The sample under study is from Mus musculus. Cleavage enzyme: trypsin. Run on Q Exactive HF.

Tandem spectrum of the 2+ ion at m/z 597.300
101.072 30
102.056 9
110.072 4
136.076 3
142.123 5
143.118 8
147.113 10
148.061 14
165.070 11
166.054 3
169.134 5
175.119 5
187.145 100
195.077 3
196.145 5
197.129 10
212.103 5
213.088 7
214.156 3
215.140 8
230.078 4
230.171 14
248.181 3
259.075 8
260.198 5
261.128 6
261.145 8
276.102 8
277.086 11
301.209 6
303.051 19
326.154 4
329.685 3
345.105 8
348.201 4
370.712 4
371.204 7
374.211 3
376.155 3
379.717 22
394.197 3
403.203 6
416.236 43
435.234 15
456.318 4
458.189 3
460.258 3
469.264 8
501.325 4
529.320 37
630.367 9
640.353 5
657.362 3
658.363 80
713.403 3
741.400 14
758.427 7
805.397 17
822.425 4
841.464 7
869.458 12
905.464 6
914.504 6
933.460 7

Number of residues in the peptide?
The peptide has 8 residues.

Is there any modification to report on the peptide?
Yes. Modification(s): a TMT 6/10/11-plex tag on the N-terminus and oxidation on M5.

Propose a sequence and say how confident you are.
[TMT6plex]-ADLEM[Oxidation]QIE
Reliability: 99%

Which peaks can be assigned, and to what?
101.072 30 Q immonium
102.056 9 E immonium
110.072 4 unknown
136.076 3 unknown
142.123 5 unknown
143.118 8 unknown
147.113 10 unknown
148.061 14 y1
165.070 11 unknown
166.054 3 unknown
169.134 5 unknown
175.119 5 unknown
187.145 100 unknown
195.077 3 unknown
196.145 5 unknown
197.129 10 unknown
212.103 5 unknown
213.088 7 unknown
214.156 3 unknown
215.140 8 unknown
230.078 4 unknown
230.171 14 cleaved tag
248.181 3 unknown
259.075 8 unknown
260.198 5 unknown
261.128 6 unknown
261.145 8 y2
276.102 8 unknown
277.086 11 unknown
301.209 6 b1
303.051 19 unknown
326.154 4 unknown
329.685 3 unknown
345.105 8 unknown
348.201 4 unknown
370.712 4 unknown
371.204 7 unknown
374.211 3 unknown
376.155 3 unknown
379.717 22 unknown
394.197 3 unknown
403.203 6 unknown
416.236 43 b2
435.234 15 unknown
456.318 4 unknown
458.189 3 unknown
460.258 3 unknown
469.264 8 unknown
501.325 4 a3
529.320 37 b3
630.367 9 a4
640.353 5 b4-H2O
657.362 3 unknown
658.363 80 b4
713.403 3 unknown
741.400 14 b5-CH4SO
758.427 7 unknown
805.397 17 b5
822.425 4 unknown
841.464 7 unknown
869.458 12 b6-CH4SO
905.464 6 a6
914.504 6 unknown
933.460 7 b6

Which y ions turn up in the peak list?
y1 and y2.

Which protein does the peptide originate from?
Keratin, type I cytoskeletal 14 (Krt14, Q61781), residues 239 to 246 (shared; other genes: 7).